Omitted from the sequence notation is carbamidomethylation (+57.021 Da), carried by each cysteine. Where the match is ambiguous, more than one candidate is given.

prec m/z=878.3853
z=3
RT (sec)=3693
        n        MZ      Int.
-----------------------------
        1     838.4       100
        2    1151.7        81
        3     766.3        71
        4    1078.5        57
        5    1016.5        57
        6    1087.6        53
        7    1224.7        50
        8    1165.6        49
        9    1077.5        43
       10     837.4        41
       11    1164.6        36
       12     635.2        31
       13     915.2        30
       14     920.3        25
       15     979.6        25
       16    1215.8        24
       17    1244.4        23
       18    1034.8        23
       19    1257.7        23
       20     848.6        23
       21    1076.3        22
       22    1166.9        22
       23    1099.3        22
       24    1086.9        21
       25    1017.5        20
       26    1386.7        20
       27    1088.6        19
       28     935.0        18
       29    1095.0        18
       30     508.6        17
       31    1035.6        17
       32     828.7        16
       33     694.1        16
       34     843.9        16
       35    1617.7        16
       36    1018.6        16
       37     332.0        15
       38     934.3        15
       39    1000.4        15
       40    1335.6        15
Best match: GKDCSQEDNNVEGLAHLMMGDQGK
Reliability: 99%
Mods: only the fixed ones
Formula: C104H169N33O41S3
Error: +0.9 ppm
Cleavages seen: 14 of 23
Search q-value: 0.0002
Fragment annotation: 332.0 -> y(3), 635.2 -> y(6), 694.1 -> y(13)^2, 766.3 -> y(7), 848.6 -> y(16)-H2O^2, 915.2 -> y(17)^2, 920.3 -> b(8), 934.3 -> b(17)^2, 979.6 -> y(18)^2, 1000.4 -> b(18)^2, 1016.5 -> y(9), 1017.5 -> y(9)+i, 1086.9 -> y(20)^2, 1087.6 -> y(10), 1088.6 -> y(10)+i, 1151.7 -> b(21)^2, 1166.9 -> y(21)^2, 1215.8 -> b(22)^2 or y(22)-H2O^2, 1224.7 -> y(22)^2, 1244.4 -> b(23)^2, 1257.7 -> y(12), 1386.7 -> y(13), 1617.7 -> b(15)

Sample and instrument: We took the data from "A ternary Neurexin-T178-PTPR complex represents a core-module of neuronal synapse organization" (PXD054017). The study's record names Mus musculus and Rattus norvegicus. Conditions of this sample: material: brain membrane fraction; treatment: affinity purification with anti-NRX1-3; method: Orbitrap Elite, CID top10. Enzymatic digestion was performed using trypsin. Precursor fragmentation: CID. Fragment m/z values are accurate only to about 0.5.